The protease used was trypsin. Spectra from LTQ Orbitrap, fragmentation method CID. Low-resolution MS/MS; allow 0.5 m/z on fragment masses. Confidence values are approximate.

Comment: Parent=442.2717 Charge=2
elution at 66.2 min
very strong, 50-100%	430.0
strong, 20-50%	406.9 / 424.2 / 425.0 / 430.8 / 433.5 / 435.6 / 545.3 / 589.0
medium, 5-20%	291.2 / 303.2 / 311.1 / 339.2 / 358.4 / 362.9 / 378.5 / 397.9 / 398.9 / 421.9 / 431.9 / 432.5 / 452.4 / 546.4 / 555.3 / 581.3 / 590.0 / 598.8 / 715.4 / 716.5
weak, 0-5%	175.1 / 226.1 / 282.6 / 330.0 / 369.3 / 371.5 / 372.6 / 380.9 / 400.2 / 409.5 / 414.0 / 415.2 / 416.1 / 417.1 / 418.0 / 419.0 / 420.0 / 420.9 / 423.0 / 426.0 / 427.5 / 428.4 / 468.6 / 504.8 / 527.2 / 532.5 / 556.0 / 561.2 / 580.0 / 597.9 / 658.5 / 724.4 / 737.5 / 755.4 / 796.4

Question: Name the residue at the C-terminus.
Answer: Lysine (K).

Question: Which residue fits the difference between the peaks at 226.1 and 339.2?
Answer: Here the gap is 113.1, a match for leucine or isoleucine (L/I) with its residue mass of 113.1.

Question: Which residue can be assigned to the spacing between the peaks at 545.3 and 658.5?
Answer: Between the peaks lies a gap of 113.2, matching leucine or isoleucine (L/I), for which the residue mass is 113.1.

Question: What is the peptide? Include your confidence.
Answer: APGIIERK - confident, 99%

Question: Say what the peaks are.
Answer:
- b3, 226.1
- y2, 303.2
- b4, 339.2
- y6++, 358.4
- y7++, 406.9
- a5, 424.2
- p-H2O++, 433.5
- y4, 545.3
- y4 iso1, 546.4
- b6, 581.3
- y5, 658.5
- y6, 715.4
- y6 iso1, 716.5
- b7, 737.5

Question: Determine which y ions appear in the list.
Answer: y2, y4, y5, y6 and y7.

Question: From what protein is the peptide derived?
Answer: ATP synthase subunit alpha, mitochondrial (ATPA, P05493, Pisum sativum), residues 135 to 142 (shared; other genes: 4).

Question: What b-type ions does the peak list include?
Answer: b3, b4, b6 and b7.

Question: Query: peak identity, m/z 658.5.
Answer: m/z 658.5: y5, the last 5 residues (IIERK), charge 1+.